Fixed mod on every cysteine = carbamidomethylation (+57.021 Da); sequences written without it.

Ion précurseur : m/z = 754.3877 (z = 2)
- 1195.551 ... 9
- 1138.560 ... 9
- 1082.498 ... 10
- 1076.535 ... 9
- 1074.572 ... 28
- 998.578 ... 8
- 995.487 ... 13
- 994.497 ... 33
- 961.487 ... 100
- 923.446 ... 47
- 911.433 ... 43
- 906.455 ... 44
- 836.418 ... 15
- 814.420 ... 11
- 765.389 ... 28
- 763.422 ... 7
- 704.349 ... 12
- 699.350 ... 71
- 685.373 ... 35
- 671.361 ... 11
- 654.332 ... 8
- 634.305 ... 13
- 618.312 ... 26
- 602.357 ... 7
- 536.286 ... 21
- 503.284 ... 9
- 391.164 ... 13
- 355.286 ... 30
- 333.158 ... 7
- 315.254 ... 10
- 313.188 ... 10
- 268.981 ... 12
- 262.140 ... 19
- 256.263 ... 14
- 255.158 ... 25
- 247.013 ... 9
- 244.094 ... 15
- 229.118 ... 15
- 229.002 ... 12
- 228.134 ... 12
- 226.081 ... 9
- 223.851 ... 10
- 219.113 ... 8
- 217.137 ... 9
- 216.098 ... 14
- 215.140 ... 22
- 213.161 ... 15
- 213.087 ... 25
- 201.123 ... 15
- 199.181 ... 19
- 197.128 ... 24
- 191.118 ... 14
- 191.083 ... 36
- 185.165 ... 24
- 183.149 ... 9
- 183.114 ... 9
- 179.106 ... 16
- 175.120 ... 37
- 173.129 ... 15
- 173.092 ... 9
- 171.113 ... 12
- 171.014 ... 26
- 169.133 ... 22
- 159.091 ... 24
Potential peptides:
  FANTLFEPLWNR: 99%
Elemental formula: C72H102N18O18
Calculated mass: 1506.7619 Da
Species: Streptomyces rimosus
Observed mass: 1506.761 Da
Order not shown by the fragments: F1-A2, P8-N11
Ions assigned: 175.120 (y(1)), 685.373 (y(5)), 814.420 (y(6)), 961.487 (y(7)), 1074.572 (y(8)), 219.113 (b(2)), 333.158 (b(3)), 191.118 (a(2)), 159.091 (imm(W))

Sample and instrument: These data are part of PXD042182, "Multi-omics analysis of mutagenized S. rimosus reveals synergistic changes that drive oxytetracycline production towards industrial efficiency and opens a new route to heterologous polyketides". Material from Streptomyces rimosus subsp. rimosus was analysed. Conditions of this sample: material: cells. The digesting enzyme was trypsin. Measured on Q Exactive HF. Multiply charged fragments may be listed at their singly charged m/z, since the data were charge-deconvoluted.